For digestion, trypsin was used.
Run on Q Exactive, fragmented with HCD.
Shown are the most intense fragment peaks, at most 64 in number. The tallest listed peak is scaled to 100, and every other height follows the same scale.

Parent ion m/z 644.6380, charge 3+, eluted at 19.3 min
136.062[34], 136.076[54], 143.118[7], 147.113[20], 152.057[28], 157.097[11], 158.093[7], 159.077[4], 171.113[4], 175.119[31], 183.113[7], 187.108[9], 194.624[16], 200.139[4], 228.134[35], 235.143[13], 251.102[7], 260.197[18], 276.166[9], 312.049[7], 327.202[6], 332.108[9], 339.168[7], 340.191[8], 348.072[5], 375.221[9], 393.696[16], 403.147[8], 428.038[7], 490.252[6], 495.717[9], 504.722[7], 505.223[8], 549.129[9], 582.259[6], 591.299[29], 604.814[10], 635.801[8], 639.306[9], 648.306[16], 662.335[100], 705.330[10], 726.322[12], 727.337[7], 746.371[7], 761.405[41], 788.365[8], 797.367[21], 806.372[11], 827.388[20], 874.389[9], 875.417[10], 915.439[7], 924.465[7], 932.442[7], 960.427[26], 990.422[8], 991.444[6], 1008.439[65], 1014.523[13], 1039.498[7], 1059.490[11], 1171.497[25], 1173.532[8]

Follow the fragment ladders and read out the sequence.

With m/z 644.6380 and charge 3+, the precursor has a neutral mass of 1930.892 Da.

With water plus a proton (19.018) as the starting point, the y ladder from the C-terminus reads:
y1 147.113: +128.095 = K
y2 260.197: +113.084 = L/I
y3 375.221: +115.024 = D
y4 490.252: +115.031 = D
y5 591.299: +101.047 = T
y6 662.335: +71.036 = A
y7 761.405: +99.070 = V
y8 924.465: +163.060 = Y
y9 1039.498: +115.033 = D
Mass difference, last y ion to MH+: 892.40 = a gap of unknown composition

b series (read from the N-terminus; start 1.007, a proton):
b? 648.306: +647.299 = a gap of unknown composition
b? 705.330: +57.024 = G
b? 806.372: +101.042 = T
b? 1008.439: +202.067 = a gap that could be A + M, or C + V, or D + S
b? 1171.497: +163.058 = Y

b 806.372 plus y 1039.498 differs from the neutral mass plus two protons by 87.04 = S

These steps get as far as [647.299]GTSDYVATDDLK, leaving the gaps open. L is written for L/I.

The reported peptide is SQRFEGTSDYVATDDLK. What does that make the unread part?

Gap 647.299 -> SQRFE (647.303)
Calculated mass 1930.891 Da; observed 1930.892 Da.

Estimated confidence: 99%
Fragment ions: 662.335 [y6], 1008.439 [b9], 136.076 [Imm-Y], 761.405 [y7], 591.299 [y5], 1171.497 [b10], 147.113 [y1], 260.197 [y2], 648.306 [b5], 806.372 [b7], 705.330 [b6], 495.717 [b9-H2O^2], 332.108 [TDD internal], 375.221 [y3], 403.147 [ATDD internal], 990.422 [b9-H2O], 505.223 [b9^2 13C], 788.365 [b7-H2O], 924.465 [y8], 143.118 [VA-CO internal], 1039.498 [y9], 504.722 [b9^2], 490.252 [y4], 171.113 [VA internal], 159.077 [GT internal]